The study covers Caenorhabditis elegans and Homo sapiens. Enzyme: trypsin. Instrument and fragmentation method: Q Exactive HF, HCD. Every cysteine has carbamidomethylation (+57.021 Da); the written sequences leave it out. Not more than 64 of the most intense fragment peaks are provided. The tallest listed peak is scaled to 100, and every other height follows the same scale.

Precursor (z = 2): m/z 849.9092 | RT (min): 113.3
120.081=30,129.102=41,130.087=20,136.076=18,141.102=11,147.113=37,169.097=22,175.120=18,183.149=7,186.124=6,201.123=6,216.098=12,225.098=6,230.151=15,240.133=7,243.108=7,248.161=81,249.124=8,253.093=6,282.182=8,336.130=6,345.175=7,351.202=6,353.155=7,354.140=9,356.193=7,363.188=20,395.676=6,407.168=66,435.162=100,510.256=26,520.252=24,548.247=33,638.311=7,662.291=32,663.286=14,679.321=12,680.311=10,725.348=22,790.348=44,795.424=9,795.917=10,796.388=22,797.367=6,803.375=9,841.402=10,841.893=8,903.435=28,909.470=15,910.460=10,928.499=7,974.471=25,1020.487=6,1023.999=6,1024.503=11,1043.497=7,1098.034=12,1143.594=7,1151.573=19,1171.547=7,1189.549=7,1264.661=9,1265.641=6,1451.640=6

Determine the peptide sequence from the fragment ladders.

Precursor m/z = 849.9092, charge = 2+, neutral mass = 1697.804 Da.

For the y series, read from the C-terminus and start from water plus a proton (19.018):
y1 147.113: +128.095 = K
y2 248.161: +101.048 = T
y3 363.188: +115.027 = D
y4 510.256: +147.068 = F
y5 638.311: +128.055 = Q
y6 725.348: +87.037 = S
y7 796.388: +71.040 = A
y8 909.470: +113.082 = L/I
y10 1151.573: +242.103 = a gap that could be N + Q
y11 1264.661: +113.088 = L/I
Spacing between the final y ion and MH+: 434.15 = a gap, not read here

b fragments, read from the N-terminus, starting with one proton (1.007):
b 435.162: +434.155 = a gap, not read here
b 548.247: +113.085 = L/I
b 662.291: +114.044 = N
b 790.348: +128.057 = Q
b 903.435: +113.087 = L/I
b 974.471: +71.036 = A
b 1189.549: +215.078 = a gap that could be N + T, or Q + S

Result: [434.155]LNQLASQFDTK, incomplete where a mass is shown. L stands for leucine or isoleucine, which have the same mass.

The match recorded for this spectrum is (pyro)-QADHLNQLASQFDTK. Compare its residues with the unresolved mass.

(pyro)-QADH weighs 434.155, for the gap of 434.155.
The whole peptide comes to 1697.801 Da, against 1697.804 measured.

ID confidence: almost certain, 99%
Ions assigned:
ion	m/z
imm F	120.081
y1-H2O	129.102
y1-NH3	130.087
y1	147.113
int(SQ)	216.098
int(DH-CO)	225.098
y2-H2O	230.151
int(NQ)	243.108
y2	248.161
int(DH)	253.093
y3-H2O	345.175
int(LNQ)	356.193
y3	363.188
b7++	395.676
a4	407.168
b4	435.162
y4	510.256
a5	520.252
b5	548.247
y5	638.311
b6	662.291
y6	725.348
b7	790.348
y7	796.388
parent-NH3++	841.402
b8	903.435
y8	909.470
b9	974.471
b10-H2O	1043.497
y10	1151.573
b11-H2O	1171.547
b11	1189.549
y11	1264.661